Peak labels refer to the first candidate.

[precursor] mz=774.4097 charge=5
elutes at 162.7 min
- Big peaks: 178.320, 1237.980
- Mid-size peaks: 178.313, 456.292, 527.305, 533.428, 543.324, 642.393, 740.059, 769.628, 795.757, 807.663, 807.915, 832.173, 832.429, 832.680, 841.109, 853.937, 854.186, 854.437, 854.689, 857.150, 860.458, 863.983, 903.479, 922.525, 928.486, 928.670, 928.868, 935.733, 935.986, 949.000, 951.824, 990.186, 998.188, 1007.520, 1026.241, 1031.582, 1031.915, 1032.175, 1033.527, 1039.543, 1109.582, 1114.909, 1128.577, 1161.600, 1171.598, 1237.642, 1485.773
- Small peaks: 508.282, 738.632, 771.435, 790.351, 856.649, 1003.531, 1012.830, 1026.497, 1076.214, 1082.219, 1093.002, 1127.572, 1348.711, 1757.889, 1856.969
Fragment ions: [(456.292, "y4"), (508.282, "y9 2+"), (527.305, "z5"), (543.324, "y5"), (642.393, "y6"), (740.059, "c18 3+"), (771.435, "y7"), (841.109, "z21 3+"), (860.458, "c21 3+"), (863.983, "c14 2+"), (951.824, "b23 3+"), (1007.520, "c8"), (1076.214, "b26 3+"), (1109.582, "c18 2+"), (1114.909, "c27 3+"), (1127.572, "z28 3+"), (1128.577, "z19 2+"), (1161.600, "y10-NH3"), (1237.642, "c31 3+"), (1237.980, "c31 3+ iso1"), (1348.711, "c11"), (1485.773, "c12")]
Peptide: LQVMIFEELVEHKLEQPHFITQYPFEVSPLAR [0.90]
PTMs: none
Mass error: +1.3 ppm
Explained intensity: 30%
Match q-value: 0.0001
Observed mass: 3867.012 Da

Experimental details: Sample conditions: organism: Homo sapiens; method: Orbitrap Fusion Lumos, trypsin digest, EThcD. The enzyme used for digestion was trypsin. Peptide fragmentation: EThcD.